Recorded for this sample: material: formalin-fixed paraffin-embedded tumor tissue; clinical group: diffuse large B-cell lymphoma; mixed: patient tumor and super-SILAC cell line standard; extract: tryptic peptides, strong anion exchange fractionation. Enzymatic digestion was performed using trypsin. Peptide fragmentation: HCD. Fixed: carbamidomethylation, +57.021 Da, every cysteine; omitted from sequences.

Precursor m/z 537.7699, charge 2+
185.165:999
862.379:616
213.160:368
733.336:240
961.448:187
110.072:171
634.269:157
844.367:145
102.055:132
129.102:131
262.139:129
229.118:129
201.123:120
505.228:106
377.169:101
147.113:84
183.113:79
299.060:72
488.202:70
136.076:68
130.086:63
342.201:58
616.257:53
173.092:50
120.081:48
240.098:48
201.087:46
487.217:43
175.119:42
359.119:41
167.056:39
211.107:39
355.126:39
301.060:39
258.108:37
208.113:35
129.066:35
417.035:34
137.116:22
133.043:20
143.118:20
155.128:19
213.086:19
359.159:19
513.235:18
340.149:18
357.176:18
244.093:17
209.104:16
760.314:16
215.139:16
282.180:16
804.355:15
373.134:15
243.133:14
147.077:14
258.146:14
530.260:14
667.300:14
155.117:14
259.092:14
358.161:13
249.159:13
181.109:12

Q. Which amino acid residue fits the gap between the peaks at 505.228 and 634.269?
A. The observed gap, 129.041, agrees with the residue mass of glutamate (E), 129.043.

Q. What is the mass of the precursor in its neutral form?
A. M = (m/z − 1.00728) × 2 = 1073.525 Da.

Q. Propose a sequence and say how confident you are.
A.
* IVEVEQDN(deam)K (confident)

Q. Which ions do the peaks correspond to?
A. 147.113 [y_1]; 262.139 [y_2]; 377.169 [y_3]; 505.228 [y_4]; 634.269 [y_5]; 733.336 [y_6]; 862.379 [y_7]; 961.448 [y_8]; 213.160 [b_2]; 342.201 [b_3]; 129.102 [y_1-H2O]; 130.086 [y_1-NH3]; 359.159 [y_3-H2O]; 487.217 [y_4-H2O]; 488.202 [y_4-NH3]; 616.257 [y_5-H2O]; 844.367 [y_7-H2O]; 185.165 [a_2]; 201.123 [int VE-CO]; 211.107 [int VE-H2O]; 229.118 [int VE]; 240.098 [int EQ-H2O]; 244.093 [int QD]; 258.108 [int EQ]; 340.149 [int EVE-H2O]; 355.126 [int EQD-H2O]; 357.176 [int VEQ]; 358.161 [int EVE]; 359.119 [int QDN(deam)]; 373.134 [int EQD]; 102.055 [immonium E]